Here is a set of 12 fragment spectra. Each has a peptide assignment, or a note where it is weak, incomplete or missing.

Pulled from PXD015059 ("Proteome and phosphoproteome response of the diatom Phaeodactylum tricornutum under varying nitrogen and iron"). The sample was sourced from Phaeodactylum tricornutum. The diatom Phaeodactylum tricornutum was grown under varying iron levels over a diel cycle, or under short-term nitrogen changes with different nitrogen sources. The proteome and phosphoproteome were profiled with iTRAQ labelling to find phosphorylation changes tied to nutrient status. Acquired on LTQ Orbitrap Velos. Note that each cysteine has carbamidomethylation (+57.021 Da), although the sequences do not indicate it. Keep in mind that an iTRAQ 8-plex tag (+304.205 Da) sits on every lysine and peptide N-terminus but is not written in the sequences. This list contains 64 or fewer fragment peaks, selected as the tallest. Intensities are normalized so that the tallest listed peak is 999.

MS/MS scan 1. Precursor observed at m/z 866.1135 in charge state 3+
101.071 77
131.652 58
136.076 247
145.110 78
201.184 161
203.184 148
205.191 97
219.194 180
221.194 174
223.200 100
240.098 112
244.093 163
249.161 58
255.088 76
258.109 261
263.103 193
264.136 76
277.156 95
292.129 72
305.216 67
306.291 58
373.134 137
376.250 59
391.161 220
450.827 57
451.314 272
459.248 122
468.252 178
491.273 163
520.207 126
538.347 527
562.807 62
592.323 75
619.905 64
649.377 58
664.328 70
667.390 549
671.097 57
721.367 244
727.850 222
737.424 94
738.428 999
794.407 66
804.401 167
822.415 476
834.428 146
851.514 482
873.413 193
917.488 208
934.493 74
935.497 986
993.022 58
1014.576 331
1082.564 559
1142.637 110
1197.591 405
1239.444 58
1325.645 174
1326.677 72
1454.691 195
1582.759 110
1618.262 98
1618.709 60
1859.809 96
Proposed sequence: ADTETIFDQEQYIAESK
Confidence: very high
Calculated mass: 2595.3166 Da
Fragment annotation:
immonium Q: 101.07
immonium Y: 136.08
QE-H2O internal: 240.10
DQ internal: 244.09
YI-CO internal: 249.16
QE internal: 258.11
FD internal: 263.10
QY-CO internal: 264.14
YI internal: 277.16
QY internal: 292.13
whole tag: 305.22
DQE internal: 373.13
b1: 376.25
FDQ internal: 391.16
y1: 451.31
b2: 491.27
FDQE internal: 520.21
y2: 538.35
y7-H2O++: 562.81
b3: 592.32
y3-H2O: 649.38
y3: 667.39
b4: 721.37
y4: 738.43
a5: 794.41
b5-H2O: 804.40
b5: 822.42
y5: 851.51
b6-H2O: 917.49
b6: 935.50
y6: 1014.58
b7: 1082.56
y7: 1142.64
b8: 1197.59
b9: 1325.65
b10: 1454.69
b11: 1582.76

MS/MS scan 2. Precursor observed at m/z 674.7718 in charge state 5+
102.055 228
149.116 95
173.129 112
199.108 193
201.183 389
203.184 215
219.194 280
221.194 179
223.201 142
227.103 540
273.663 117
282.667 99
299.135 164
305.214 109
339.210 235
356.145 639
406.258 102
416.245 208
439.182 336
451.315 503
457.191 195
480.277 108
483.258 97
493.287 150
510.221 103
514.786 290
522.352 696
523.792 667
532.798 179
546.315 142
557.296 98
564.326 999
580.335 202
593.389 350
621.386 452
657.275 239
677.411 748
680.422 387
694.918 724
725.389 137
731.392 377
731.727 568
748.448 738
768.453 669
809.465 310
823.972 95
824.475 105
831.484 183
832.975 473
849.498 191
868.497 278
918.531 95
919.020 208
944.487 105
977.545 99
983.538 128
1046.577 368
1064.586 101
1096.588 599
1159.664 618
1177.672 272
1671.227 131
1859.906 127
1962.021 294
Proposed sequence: TSAIATQSIPEETAEFFKESAAK selected as M+1
Confidence: very high
Calculated mass: 3367.8279 Da
Fragment annotation:
immonium E: 102.06
PE-CO internal: 199.11
PE internal: 227.10
whole tag: 305.21
PEE internal: 356.15
b1: 406.26
y1: 451.32
PEET internal: 457.19
b2: 493.29
y2: 522.35
b3-H2O: 546.32
b3: 564.33
y3: 593.39
y6++: 621.39
PEETAE internal: 657.28
b4: 677.41
y4: 680.42
y7++: 694.92
y14+++: 731.39
y14+++ M+1: 731.73
b5: 748.45
y8++: 768.45
y5: 809.47
y9-H2O++: 823.97
y9-H2O++ M+1: 824.48
b6-H2O: 831.48
y9++: 832.98
b6: 849.50
y10++: 868.50
y11++: 919.02
b7: 977.55
y12++: 983.54
b8-H2O: 1046.58
b8: 1064.59
y14++: 1096.59
b9-H2O: 1159.66
b9: 1177.67

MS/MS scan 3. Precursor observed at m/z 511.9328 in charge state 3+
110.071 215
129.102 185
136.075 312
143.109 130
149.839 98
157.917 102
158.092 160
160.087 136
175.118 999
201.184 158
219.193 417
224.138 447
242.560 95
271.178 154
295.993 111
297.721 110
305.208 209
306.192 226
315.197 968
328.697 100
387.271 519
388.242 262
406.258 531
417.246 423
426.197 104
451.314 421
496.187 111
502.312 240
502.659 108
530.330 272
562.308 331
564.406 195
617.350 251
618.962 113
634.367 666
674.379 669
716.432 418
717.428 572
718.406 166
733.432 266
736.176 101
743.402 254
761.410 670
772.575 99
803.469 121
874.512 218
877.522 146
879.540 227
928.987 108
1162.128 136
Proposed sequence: TSS(ph)LSGSLLER
Confidence: low
Other possibilities: TS(ph)SLSGSLLER, low
The doubt is over which residue is modified.
Fragment annotation (best match):
y1-NH3: 158.09
y1: 175.12
whole tag: 305.21
y6-H2O++: 328.70
b1: 406.26
y3: 417.25
y4: 530.33
b3-H3PO4: 562.31
y5: 617.35
y6: 674.38
y7-H2O: 743.40
y7: 761.41
y8: 874.51

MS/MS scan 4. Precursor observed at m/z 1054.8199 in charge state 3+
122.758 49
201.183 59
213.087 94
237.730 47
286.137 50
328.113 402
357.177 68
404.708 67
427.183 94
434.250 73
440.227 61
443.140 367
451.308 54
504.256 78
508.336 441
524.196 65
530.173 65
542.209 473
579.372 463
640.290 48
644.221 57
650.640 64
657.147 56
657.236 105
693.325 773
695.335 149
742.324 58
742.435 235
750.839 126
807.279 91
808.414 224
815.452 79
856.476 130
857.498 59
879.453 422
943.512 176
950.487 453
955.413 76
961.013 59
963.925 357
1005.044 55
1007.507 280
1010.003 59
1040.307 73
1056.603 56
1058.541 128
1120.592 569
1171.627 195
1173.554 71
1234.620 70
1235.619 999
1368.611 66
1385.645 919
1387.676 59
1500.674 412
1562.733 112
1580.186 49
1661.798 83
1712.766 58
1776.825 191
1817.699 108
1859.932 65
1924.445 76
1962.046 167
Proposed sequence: ENM(ox)IAAGLDPDDVDPDDDSNYAGK selected as M+1
Confidence: very high
Calculated mass: 3160.4604 Da
Fragment annotation:
DP internal: 213.09
GLD internal: 286.14
DPD internal: 328.11
AGLD internal: 357.18
PDDV internal: 427.18
b1: 434.25
DPDD internal: 443.14
y1: 451.31
y2: 508.34
PDDDS internal: 530.17
PDDVD internal: 542.21
y3: 579.37
PDDDSN internal: 644.22
y10++: 693.33
b3: 695.34
y11-NH3++: 742.32
y4: 742.44
y11++: 750.84
b4: 808.41
b5-CH4SO: 815.45
y5: 856.48
b5: 879.45
y6: 943.51
b6: 950.49
y15-NH3++: 955.41
y15++: 963.93
b7: 1007.51
b8-CH4SO: 1056.60
y7: 1058.54
b8: 1120.59
b9-CH4SO: 1171.63
y8: 1173.55
b9: 1235.62
y10-NH3: 1368.61
y10: 1385.65
y11: 1500.67
b12: 1562.73
b13: 1661.80
b14: 1776.83

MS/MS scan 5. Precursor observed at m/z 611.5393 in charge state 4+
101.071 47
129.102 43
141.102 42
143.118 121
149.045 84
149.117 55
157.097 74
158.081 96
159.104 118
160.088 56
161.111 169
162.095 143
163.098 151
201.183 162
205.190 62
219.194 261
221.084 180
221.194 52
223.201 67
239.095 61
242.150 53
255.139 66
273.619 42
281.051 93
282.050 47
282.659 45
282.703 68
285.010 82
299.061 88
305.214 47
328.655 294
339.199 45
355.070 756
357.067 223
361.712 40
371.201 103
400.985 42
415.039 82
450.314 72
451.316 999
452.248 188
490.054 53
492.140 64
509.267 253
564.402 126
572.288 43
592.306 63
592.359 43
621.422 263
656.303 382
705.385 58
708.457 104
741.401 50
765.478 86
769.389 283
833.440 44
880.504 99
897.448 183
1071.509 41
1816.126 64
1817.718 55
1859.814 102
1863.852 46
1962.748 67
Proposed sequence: M(ox)GM(ox)IQSSDM(ox)NDDGSGIK selected as M+1
Confidence: high
Other possibilities: M(ox)GM(ox)IQSSDM(ox)N(deam)DDGSGIK, very low
The extra dalton could be deamidation or an isotope peak.
Calculated mass: 2441.1334 Da
Fragment annotation (best match):
immonium Q: 101.07
y2++: 282.70
whole tag: 305.21
y1: 451.32
b1: 452.25
DM(ox)ND internal: 492.14
b2: 509.27
y2: 564.40
b3-CH4SO: 592.31
y3: 621.42
b3: 656.30
b4-CH4SO: 705.39
y4: 708.46
a4: 741.40
y5: 765.48
b4: 769.39
b5-CH4SO: 833.44
y6: 880.50
b5: 897.45
b7: 1071.51

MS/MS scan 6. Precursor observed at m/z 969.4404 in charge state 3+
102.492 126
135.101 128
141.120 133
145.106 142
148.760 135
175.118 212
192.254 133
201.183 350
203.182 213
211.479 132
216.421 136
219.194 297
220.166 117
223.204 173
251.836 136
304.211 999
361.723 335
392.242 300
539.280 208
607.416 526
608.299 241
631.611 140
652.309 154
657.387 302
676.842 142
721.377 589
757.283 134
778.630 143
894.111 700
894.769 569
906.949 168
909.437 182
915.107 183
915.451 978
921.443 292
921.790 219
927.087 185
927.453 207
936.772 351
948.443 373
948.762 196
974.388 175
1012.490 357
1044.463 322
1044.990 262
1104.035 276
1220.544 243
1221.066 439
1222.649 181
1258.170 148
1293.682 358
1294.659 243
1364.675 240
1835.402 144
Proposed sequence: SM(ox)S(ph)LPDM(ox)NSYAAQQEDDKR
Confidence: high
Other possibilities: SM(ox)S(ph)LP(ox)DMNSYAAQQEDDKR, very low
The doubt is over which residue is modified.
Calculated mass: 2905.3085 Da
Fragment annotation (best match):
y1: 175.12
y2++: 304.21
y3++: 361.72
b1: 392.24
b2: 539.28
y2: 607.42
b3-H3PO4: 608.30
b4-H3PO4: 721.38
prec-H3PO4+++: 936.77
y15-CH4SO++: 1012.49
y15++: 1044.46
y7: 1222.65
y8: 1293.68
y9: 1364.68

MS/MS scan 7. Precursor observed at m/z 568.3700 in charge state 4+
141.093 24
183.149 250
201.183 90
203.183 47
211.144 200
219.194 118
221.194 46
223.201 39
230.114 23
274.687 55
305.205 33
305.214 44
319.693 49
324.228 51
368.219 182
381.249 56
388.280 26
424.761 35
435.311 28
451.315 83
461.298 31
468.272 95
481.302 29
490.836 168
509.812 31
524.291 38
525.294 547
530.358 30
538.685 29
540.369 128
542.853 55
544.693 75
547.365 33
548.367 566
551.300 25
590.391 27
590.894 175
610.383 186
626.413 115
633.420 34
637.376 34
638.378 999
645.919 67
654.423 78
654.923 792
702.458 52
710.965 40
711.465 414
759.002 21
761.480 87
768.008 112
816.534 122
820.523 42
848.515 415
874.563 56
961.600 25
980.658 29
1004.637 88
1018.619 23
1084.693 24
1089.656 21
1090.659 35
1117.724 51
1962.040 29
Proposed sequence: YGIPLLGATVKPK selected as M+1
Confidence: very high
Calculated mass: 2268.4338 Da
Fragment annotation:
IP-CO internal: 183.15
IP internal: 211.14
GAT internal: 230.11
y2++: 274.69
whole tag: 305.21
IPL internal: 324.23
GIPL internal: 381.25
y1: 451.32
b1: 468.27
y3++: 490.84
b2: 525.29
y2-H2O: 530.36
y4++: 540.37
y10+++: 544.69
y2: 548.37
y5++: 590.89
a3: 610.38
y6++: 626.41
TVK internal: 633.42
b3: 638.38
y7-H2O++: 645.92
y7++: 654.92
y8-H2O++: 702.46
y8++: 711.47
y9-H2O++: 759.00
y9++: 768.01
y10++: 816.53
a5: 820.52
b5: 848.52
b6: 961.60
y3: 980.66
b7: 1018.62
b8: 1089.66
b8 M+1: 1090.66

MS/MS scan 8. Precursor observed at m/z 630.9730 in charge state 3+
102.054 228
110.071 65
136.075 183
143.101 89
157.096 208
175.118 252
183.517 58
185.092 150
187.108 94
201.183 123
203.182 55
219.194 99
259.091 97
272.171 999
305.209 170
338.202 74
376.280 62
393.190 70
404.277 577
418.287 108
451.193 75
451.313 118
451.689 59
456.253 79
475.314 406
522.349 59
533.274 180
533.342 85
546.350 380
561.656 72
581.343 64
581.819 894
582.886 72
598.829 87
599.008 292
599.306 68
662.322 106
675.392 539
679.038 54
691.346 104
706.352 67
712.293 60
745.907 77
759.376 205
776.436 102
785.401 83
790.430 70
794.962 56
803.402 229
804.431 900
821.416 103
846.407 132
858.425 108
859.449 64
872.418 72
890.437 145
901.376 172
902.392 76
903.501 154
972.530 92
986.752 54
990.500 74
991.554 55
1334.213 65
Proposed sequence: VAAEEVSPSYTT(ph)PR
Confidence: moderate
Other possibilities: VAAEEVSPSYT(ph)TPR, very low
The doubt is over which residue is modified.
Fragment annotation (best match):
immonium E: 102.05
immonium Y: 136.08
SP-CO internal: 157.10
y1: 175.12
SP internal: 185.09
VS internal: 187.11
EE internal: 259.09
y2: 272.17
whole tag: 305.21
a1: 376.28
b1: 404.28
y7++: 451.19
y7++ M+1: 451.69
y4-H3PO4: 456.25
b2: 475.31
b3: 546.35
b4: 675.39
y6-H3PO4: 706.35
a5: 776.44
y7-H3PO4: 803.40
b5: 804.43
y8-H3PO4: 890.44
y7: 901.38
y7 M+1: 902.39
b6: 903.50
b7-H2O: 972.53

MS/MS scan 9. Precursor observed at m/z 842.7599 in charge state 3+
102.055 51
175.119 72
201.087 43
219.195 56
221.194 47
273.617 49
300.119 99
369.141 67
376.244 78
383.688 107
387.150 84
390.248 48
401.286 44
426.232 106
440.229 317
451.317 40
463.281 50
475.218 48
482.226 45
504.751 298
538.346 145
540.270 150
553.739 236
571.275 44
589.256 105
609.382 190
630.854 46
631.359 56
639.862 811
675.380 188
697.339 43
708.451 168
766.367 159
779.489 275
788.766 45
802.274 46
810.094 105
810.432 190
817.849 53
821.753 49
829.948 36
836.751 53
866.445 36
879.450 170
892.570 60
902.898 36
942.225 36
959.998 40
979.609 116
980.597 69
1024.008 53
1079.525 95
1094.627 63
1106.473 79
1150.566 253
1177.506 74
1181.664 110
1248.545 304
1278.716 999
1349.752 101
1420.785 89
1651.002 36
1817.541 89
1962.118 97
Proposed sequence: ASSM(ox)S(ph)IEAAPSDSLAVAHLIR
Confidence: high
Other possibilities: ASS(ph)M(ox)SIEAAPSDSLAVAHLIR, very low
The doubt is over which residue is modified.
Calculated mass: 2525.2504 Da
Fragment annotation (best match):
immonium E: 102.06
y1: 175.12
EA internal: 201.09
PSD internal: 300.12
PSDS internal: 387.15
y7++: 390.25
y3: 401.29
b2: 463.28
y4: 538.35
PSDSLA internal: 571.28
y5: 609.38
y12-H2O++: 630.85
y12-H2O++ M+1: 631.36
y12++: 639.86
y13++: 675.38
y6: 708.45
b5-H3PO4: 766.37
y7: 779.49
prec-H3PO4+++: 810.09
prec-H3PO4+++ M+1: 810.43
prec-H2O+++: 836.75
b6-H3PO4: 879.45
y8: 892.57
y9: 979.61
y9 M+1: 980.60
b8-H3PO4: 1079.53
y10: 1094.63
b7: 1106.47
b9-H3PO4: 1150.57
b8: 1177.51
y11: 1181.66
b9: 1248.55
y12: 1278.72
y13: 1349.75
y14: 1420.79

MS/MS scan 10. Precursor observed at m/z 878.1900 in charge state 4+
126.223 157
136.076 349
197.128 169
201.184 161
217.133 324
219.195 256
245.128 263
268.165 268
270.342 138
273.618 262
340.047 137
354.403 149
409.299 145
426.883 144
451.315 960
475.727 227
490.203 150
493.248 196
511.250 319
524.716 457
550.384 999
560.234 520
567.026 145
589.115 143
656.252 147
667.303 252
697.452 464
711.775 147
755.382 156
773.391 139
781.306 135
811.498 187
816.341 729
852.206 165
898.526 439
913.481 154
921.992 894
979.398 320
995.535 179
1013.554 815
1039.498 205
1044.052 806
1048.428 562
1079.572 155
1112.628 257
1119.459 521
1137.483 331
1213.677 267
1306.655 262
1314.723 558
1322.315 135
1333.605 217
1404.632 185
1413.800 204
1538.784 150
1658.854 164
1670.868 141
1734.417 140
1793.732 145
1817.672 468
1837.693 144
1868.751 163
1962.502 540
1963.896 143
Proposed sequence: unknown

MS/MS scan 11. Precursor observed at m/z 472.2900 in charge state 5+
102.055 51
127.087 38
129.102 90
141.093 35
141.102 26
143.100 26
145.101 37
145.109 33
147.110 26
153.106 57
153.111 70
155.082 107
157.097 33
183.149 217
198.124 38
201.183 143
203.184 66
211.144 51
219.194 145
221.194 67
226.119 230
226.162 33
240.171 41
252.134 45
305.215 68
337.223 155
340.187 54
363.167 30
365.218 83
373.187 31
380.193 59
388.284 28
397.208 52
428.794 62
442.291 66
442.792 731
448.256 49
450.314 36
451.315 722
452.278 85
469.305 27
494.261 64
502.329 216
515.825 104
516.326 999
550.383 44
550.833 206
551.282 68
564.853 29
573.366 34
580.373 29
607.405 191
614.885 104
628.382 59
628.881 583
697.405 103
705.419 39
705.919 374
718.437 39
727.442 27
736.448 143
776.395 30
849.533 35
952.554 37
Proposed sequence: FKFPQPGPIEGVK selected as M+1
Confidence: very high
Calculated mass: 2355.4083 Da
Fragment annotation:
immonium E: 102.06
PG-CO internal: 127.09
GV-CO internal: 129.10
PG internal: 155.08
GV internal: 157.10
PI-CO internal: 183.15
PQ-CO internal: 198.12
PI internal: 211.14
PQ internal: 226.12
y1++: 226.16
PGP internal: 252.13
whole tag: 305.22
PIE internal: 340.19
PGPI internal: 365.22
FPQ internal: 373.19
PQPG internal: 380.19
GPIE internal: 397.21
b2++: 442.79
y1: 451.32
b1: 452.28
PGPIE internal: 494.26
b3++: 516.33
y2: 550.38
y8++: 550.83
PGPIEG internal: 551.28
b4++: 564.85
KF internal: 580.37
y3: 607.41
b5++: 628.88
b7-NH3++: 697.41
b7++: 705.92
y4-H2O: 718.44
y4: 736.45
y5: 849.53

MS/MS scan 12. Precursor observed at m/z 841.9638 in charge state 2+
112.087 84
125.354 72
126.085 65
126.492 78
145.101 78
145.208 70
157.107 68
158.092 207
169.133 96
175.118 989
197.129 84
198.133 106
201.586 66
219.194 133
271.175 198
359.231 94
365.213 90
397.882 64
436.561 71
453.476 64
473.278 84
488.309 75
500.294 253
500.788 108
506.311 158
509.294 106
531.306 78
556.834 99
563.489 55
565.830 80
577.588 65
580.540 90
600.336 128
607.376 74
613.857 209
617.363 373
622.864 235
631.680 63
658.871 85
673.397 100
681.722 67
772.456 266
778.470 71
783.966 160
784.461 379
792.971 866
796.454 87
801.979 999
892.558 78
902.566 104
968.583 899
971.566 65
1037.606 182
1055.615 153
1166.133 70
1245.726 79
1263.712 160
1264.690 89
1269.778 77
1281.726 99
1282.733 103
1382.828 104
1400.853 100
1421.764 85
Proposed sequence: SRS(ph)PVVSLNAIR
Confidence: high
Calculated mass: 1681.9183 Da
Fragment annotation:
immonium R-NH3: 112.09
y1-H2O: 157.11
y1-NH3: 158.09
PV-CO internal: 169.13
y1: 175.12
PV internal: 197.13
y2-NH3: 271.18
y3: 359.23
y4: 473.28
b7-H3PO4++: 500.29
b7-H3PO4++ M+1: 500.79
b2-NH3: 531.31
b8-H3PO4++: 556.83
b9-H3PO4++: 613.86
b3-H3PO4: 617.36
y6: 673.40
y7: 772.46
prec-H3PO4++: 792.97
y9: 968.58
y10-H3PO4: 1037.61